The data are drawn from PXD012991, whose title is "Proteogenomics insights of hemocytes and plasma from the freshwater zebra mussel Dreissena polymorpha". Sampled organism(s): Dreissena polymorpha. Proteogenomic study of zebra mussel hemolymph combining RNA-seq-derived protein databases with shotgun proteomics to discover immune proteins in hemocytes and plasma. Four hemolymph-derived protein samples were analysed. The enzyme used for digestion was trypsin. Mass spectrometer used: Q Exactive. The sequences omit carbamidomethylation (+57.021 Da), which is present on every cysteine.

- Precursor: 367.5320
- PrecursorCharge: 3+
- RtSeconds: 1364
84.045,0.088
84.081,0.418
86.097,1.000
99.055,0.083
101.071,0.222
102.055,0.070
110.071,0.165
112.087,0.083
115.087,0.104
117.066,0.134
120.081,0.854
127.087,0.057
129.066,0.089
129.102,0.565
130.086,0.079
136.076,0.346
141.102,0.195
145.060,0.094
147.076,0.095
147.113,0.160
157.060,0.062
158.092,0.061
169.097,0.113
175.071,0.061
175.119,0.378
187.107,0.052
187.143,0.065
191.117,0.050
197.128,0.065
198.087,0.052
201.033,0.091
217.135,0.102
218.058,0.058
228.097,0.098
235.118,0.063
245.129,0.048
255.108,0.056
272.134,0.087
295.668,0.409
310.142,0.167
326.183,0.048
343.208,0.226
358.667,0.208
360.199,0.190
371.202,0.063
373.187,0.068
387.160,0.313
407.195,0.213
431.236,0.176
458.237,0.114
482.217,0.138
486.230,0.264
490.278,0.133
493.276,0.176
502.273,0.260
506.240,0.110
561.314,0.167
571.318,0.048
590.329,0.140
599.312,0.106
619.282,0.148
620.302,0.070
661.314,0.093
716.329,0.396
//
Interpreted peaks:
y1 +R: 175.119
y3 +AN: 360.199
y4 +A: 431.236
y5 +A: 502.273
y9(2+): 493.276
b2 +DR: 272.134
b3 +D: 387.160
b4 +V: 486.230
b5 +I: 599.312
b7(2+) +AA: 371.202
y1-NH3: 158.092
b2-NH3: 255.108
a4: 458.237
a5: 571.318
Imm-L/I: 86.097
Imm-R-NH3: 112.087
ID: DRDVIAAANR
Confidence: 0.99
Not ruled out: nothing close
Molecular formula: C44H77N17O16
Mass error: +0.7 ppm
Matched intensity: 31%
Bonds covered: 8 of 9
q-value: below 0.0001
Protein: Uncharacterized protein (DPMN_174090, A0A9D4IG45)
Position in protein: 87-96
Species: Dreissena polymorpha
Neutral mass: 1099.574 Da
Stretches of unproven order: A8-N9